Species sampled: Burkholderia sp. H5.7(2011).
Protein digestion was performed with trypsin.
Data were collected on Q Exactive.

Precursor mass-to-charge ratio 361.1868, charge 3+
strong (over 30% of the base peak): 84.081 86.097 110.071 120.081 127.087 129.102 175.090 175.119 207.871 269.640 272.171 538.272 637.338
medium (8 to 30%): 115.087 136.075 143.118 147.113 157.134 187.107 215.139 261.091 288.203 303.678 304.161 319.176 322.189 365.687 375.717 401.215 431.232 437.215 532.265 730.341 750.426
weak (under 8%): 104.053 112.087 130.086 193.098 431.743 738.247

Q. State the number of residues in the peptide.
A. Length: 9 residues.

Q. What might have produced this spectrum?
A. AMEIVHEPR (prob. 99%)

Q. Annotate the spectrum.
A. 86.097 Imm-L/I; 104.053 Imm-M; 110.071 Imm-H; 112.087 Imm-R-NH3; 175.090 a2; 175.119 y1; 261.091 internal-ME; 269.640 y4^2; 272.171 y2; 319.176 y5^2; 375.717 y6^2; 401.215 y3; 431.232 y7-H2O^2; 538.272 y4; 637.338 y5; 750.426 y6

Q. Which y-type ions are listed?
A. y1, y2, y3, y4, y5 and y6.

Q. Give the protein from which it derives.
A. Carbamoyl phosphate synthase large chain (carB, A0AA89CJY6, Burkholderia cepacia), residues 725 to 733 (shared; other genes: 1).